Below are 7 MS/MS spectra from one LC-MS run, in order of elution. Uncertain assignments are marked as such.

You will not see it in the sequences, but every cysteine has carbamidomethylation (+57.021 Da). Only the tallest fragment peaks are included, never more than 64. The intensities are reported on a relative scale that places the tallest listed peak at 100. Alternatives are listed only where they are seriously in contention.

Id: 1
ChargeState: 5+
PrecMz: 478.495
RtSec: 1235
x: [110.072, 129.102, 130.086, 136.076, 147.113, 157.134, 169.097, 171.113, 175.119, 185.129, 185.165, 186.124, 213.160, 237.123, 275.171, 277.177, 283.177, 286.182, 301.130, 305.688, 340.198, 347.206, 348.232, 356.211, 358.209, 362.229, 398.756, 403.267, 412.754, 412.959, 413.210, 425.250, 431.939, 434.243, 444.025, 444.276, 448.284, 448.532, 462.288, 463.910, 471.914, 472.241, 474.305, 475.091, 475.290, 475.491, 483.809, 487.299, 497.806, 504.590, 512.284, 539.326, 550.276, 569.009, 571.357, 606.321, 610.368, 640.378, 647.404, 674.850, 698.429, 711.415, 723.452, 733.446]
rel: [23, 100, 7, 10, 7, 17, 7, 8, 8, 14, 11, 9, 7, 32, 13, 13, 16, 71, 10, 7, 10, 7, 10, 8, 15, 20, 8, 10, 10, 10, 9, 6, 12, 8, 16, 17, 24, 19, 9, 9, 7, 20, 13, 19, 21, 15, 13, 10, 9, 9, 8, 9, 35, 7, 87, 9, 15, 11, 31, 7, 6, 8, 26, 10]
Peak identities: 147.113 y1 | 275.171 y3 | 403.267 y4 | 474.305 y5 | 571.357 y6 | 286.182 y6++ | 647.404 y14++ | 431.939 y14+++ | 733.446 y16++ | 186.124 b2 | 358.209 b4 | 512.284 b6 | 640.378 b7 | 711.415 b8 | 356.211 b8++ | 412.754 b9++ | 462.288 b10++ | 497.806 b11++ | 569.009 b19+++ | 129.102 y1-H2O | 130.086 y1-NH3 | 169.097 b2-NH3 | 340.198 b4-H2O | 347.206 b8-H2O++ | 539.326 b12-H2O++ | 475.091 precursor-NH3^5 | 283.177 internal-PGK | 425.250 internal-PAKGA | 475.290 precursor-NH3^5 M+1 | 475.491 precursor-NH3^5 M+2
Candidates, best first: {"KGATPGKALVATPGKKGAAIPAKGAK": "near certain"}
Calculated mass: 2387.4376 Da; Share of listed intensity explained: 55%; Source protein: Nucleolin (NCL, P19338); Residues: 110-135

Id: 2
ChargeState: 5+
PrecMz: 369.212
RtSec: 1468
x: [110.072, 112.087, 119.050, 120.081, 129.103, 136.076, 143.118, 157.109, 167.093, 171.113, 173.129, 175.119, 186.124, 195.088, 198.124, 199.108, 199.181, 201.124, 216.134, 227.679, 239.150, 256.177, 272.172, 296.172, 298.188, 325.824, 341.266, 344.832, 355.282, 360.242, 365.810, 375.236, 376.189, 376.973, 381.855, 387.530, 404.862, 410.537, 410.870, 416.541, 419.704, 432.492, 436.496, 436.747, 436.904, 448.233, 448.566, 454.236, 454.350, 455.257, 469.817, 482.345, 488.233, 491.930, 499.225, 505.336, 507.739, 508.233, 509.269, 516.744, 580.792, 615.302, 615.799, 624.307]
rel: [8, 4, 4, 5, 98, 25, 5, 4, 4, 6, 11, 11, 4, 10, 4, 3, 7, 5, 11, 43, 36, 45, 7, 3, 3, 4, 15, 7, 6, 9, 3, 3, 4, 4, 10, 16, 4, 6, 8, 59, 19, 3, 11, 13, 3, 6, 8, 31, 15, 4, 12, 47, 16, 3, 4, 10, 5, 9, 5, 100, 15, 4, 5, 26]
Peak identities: 175.119 y1 | 272.172 y2 | 296.172 y4++ | 376.189 y5++ | 419.704 y6++ | 488.233 y7++ | 325.824 y7+++ | 516.744 y8++ | 344.832 y8+++ | 580.792 y9++ | 387.530 y9+++ | 624.307 y10++ | 416.541 y10+++ | 454.236 y11+++ | 491.930 y12+++ | 256.177 b2 | 482.345 b4 | 157.109 y1-H2O | 507.739 y8-H2O++ | 508.233 y8-NH3++ | 615.302 y10-H2O++ | 615.799 y10-NH3++ | 239.150 b2-NH3 | 120.081 b2-NH3++ | 341.266 a3 | 454.350 a4 | 365.810 precursor-NH3^5 | 167.093 internal-GH-CO | 173.129 internal-LS-CO | 186.124 internal-KG | 195.088 internal-GH | 198.124 internal-SK-H2O | 201.124 internal-LS | 216.134 internal-SK | 110.072 Imm-H | 112.087 Imm-R-NH3 | 136.076 Imm-Y
Candidates, best first: {"VRLLLSKGHSCYRPR": "near certain"}
Calculated mass: 1841.0206 Da; Share of listed intensity explained: 67%; Source protein: Small ribosomal subunit protein eS6 (RPS6, P62753); Residues: 73-87

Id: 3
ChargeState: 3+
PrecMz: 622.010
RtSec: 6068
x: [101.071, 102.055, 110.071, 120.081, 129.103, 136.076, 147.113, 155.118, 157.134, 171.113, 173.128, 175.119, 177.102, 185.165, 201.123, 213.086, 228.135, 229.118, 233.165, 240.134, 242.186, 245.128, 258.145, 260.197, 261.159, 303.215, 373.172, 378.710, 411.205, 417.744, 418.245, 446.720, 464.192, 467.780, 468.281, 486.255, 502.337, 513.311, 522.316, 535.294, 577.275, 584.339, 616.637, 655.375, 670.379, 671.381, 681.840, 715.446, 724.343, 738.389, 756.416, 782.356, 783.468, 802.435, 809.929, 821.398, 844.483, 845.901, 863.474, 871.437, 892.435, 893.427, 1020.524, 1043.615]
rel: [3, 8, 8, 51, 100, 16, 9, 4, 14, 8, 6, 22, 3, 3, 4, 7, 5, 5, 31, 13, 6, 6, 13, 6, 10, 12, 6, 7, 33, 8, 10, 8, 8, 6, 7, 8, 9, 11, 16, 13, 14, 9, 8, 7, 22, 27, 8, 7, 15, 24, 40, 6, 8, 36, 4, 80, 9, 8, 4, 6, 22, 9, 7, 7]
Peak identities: 175.119 y1 | 464.192 y3 | 577.275 y4 | 724.343 y5 | 821.398 y6 | 411.205 y6++ | 892.435 y7 | 446.720 y7++ | 1020.524 y8 | 681.840 y11++ | 738.389 y12++ | 802.435 y13++ | 535.294 y13+++ | 261.159 b2 | 502.337 b4 | 715.446 b6 | 844.483 b7 | 1043.615 b9 | 522.316 b9++ | 513.311 b9-H2O++ | 233.165 a2 | 201.123 internal-VE-CO | 228.135 internal-LN | 229.118 internal-VE | 240.134 internal-EK-H2O | 242.186 internal-LK | 245.128 internal-PF | 258.145 internal-EK | 102.055 Imm-E | 120.081 Imm-F
Candidates, best first: {"FLKLNVEKAPFLCER": "near certain"}
Calculated mass: 1863.0077 Da; Share of listed intensity explained: 55%; Source protein: Thioredoxin domain-containing protein 9 (TXNDC9, O14530); Residues: 123-137

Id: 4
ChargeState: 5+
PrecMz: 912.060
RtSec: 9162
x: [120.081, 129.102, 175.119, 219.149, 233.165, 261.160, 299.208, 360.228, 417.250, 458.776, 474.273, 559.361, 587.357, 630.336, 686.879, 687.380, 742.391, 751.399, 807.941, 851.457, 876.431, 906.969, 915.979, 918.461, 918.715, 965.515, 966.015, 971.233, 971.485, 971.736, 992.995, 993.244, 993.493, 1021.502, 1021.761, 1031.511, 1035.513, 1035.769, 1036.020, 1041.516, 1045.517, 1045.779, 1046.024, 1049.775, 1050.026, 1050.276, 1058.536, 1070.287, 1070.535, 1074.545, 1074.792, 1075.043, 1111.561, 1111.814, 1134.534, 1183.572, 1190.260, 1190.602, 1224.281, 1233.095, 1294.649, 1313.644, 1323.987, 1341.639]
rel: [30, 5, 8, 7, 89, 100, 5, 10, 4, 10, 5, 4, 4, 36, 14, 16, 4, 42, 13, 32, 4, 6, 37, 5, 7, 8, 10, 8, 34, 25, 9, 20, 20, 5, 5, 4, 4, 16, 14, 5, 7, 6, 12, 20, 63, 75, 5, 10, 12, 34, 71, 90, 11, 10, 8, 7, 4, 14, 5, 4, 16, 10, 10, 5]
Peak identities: 175.119 y1 | 458.776 y7++ | 630.336 y10++ | 686.879 y11++ | 751.399 y12++ | 807.941 y13++ | 851.457 y14++ | 915.979 y15++ | 965.515 y16++ | 1058.536 y18++ | 1190.260 y30+++ | 261.160 b2 | 360.228 b3 | 417.250 b4 | 474.273 b5 | 587.357 b6 | 1313.644 b24++ | 1294.649 b35+++ | 742.391 y12-H2O++ | 906.969 y15-H2O++ | 1050.026 y18-NH3++ | 233.165 a2 | 559.361 a6 | 120.081 Imm-F | 687.380 y11++ M+1 | 966.015 y16++ M+1 | 1190.602 y30+++ M+1
Candidates, best first: {"IFVGGLSPDTPEEKIREYFGGFGEVESIELPMDNKTNKRR with an M+1 precursor": "very likely"}
Calculated mass: 4554.2853 Da; Share of listed intensity explained: 50%; Source protein: Heterogeneous nuclear ribonucleoprotein D0 (HNRNPD, Q14103); Residues: 184-223

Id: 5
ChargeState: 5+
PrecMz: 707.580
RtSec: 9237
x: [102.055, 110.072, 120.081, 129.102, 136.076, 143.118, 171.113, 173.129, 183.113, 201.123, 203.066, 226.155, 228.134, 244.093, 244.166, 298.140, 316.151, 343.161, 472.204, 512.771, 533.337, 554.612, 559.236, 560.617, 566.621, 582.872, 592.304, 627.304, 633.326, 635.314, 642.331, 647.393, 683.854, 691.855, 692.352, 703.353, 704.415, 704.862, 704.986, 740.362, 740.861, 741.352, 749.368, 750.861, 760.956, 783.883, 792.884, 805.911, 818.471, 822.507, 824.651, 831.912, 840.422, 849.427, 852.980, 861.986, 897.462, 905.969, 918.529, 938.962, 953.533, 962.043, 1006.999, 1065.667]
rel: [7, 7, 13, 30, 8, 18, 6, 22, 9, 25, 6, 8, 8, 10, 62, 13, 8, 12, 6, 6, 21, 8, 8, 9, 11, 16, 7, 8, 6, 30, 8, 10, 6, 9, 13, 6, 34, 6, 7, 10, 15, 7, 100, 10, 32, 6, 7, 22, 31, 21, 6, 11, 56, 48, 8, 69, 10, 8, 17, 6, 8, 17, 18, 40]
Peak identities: 244.166 y2 | 1065.667 y10 | 533.337 y10++ | 582.872 y11++ | 647.393 y12++ | 704.415 y13++ | 760.956 y14++ | 818.471 y15++ | 861.986 y16++ | 918.529 y17++ | 962.043 y18++ | 635.314 b12++ | 691.855 b13++ | 749.368 b14++ | 805.911 b15++ | 849.427 b16++ | 566.621 b16+++ | 905.969 b17++ | 633.326 b18+++ | 1006.999 b19++ | 129.102 y1-H2O | 226.155 y2-H2O | 852.980 y16-H2O++ | 953.533 y18-NH3++ | 740.362 b14-H2O++ | 740.861 b14-NH3++ | 840.422 b16-H2O++ | 897.462 b17-NH3++ | 173.129 internal-LS-CO | 183.113 internal-LS-H2O | 201.123 internal-LS | 203.066 internal-SD | 228.134 internal-NL | 244.093 internal-NE | 298.140 internal-DLS-H2O | 316.151 internal-DLS | 343.161 internal-DLN | 472.204 internal-NELD | 102.055 Imm-E | 692.352 b13++ M+1
Candidates, best first: {"GGNLRDKLDGNELDLSLSDLNEVPVKELAALPK with an M+1 precursor": "very likely"}
Calculated mass: 3531.8784 Da; Share of listed intensity explained: 81%; Source protein: Leucine-rich repeat-containing protein 59 (LRRC59, Q96AG4); Residues: 8-40

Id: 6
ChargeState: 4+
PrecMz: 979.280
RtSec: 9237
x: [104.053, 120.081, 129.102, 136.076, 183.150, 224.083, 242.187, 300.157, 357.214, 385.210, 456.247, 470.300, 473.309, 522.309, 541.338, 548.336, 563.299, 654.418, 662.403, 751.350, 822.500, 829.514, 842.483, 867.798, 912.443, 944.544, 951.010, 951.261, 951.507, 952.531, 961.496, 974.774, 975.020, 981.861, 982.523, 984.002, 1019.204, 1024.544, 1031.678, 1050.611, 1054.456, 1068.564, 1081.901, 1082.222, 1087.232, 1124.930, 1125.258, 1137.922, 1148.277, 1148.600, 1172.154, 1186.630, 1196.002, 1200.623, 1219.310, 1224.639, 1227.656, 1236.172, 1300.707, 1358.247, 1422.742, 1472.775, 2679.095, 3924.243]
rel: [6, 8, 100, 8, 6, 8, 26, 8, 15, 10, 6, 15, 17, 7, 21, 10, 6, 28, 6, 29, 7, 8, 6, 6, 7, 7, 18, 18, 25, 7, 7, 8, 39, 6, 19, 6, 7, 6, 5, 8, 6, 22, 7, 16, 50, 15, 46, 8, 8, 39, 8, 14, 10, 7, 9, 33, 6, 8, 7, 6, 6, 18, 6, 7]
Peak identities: 473.309 y4 | 829.514 y7 | 944.544 y8 | 522.309 y9++ | 548.336 y14+++ | 1236.172 y21++ | 1300.707 y22++ | 981.861 y25+++ | 1024.544 y26+++ | 1087.232 y28+++ | 1124.930 y29+++ | 1148.600 y30+++ | 1224.639 y32+++ | 242.187 b2 | 357.214 b3 | 470.300 b4 | 541.338 b5 | 654.418 b6 | 842.483 b8 | 1200.623 b11 | 129.102 y1-H2O | 1227.656 y21-NH3++ | 952.531 b9-H2O | 974.774 precursor-NH3++++ | 300.157 internal-DIA | 104.053 Imm-M | 975.020 precursor-NH3++++ M+1 | 1125.258 y29+++ M+1
Candidates, best first: {"LKDIALGMQTEIEEQDDILDRLTTKVDKLDVNIK with an M+1 precursor": "very likely"}
Calculated mass: 3912.0765 Da; Share of listed intensity explained: 60%; Source protein: Synaptosomal-associated protein 29 (SNAP29, O95721); Residues: 216-249

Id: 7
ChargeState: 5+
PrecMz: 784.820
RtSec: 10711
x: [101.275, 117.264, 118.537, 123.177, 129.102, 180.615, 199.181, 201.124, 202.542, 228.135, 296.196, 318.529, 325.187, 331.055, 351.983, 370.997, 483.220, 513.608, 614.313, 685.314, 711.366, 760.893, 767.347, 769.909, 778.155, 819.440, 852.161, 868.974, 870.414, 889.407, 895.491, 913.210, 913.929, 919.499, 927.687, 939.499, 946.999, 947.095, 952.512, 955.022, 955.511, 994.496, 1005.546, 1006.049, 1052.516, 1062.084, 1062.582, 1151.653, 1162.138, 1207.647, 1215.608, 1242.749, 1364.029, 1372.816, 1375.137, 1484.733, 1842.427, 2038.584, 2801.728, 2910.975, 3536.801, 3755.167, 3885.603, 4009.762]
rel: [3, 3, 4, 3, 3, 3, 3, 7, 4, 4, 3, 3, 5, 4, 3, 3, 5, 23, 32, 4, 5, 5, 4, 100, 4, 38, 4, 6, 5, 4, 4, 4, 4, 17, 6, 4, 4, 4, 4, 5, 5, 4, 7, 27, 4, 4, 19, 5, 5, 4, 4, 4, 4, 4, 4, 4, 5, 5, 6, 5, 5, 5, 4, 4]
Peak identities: 769.909 y13++ | 513.608 y13+++ | 819.440 y14++ | 868.974 y15++ | 919.499 y16++ | 955.022 y17++ | 1005.546 y18++ | 1062.084 y19++ | 1162.138 y21++ | 614.313 b7 | 711.366 b8 | 483.220 b6-H2O | 129.102 a2 | 201.124 internal-IS | 296.196 internal-VVP
Candidates, best first: {"VGSAADIPIN(deam)ISETDLSLLTATVVPPSGREEPCLLKR": "likely", "VGSAADIPINISETDLSLLTATVVPPSGREEPCLLKR with an M+1 precursor": "long shot"}
Source protein: Filamin-A (FLNA, P21333); Residues: 1965-2001

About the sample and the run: The sample material stems from Homo sapiens. Sample conditions: strain: K562; material: cytoplasmic fraction; extract: total protein; method: nanoLC-MS/MS Q Exactive Plus, data-dependent; fraction: unfractionated. Digestion enzyme: trypsin. Precursor fragmentation: HCD.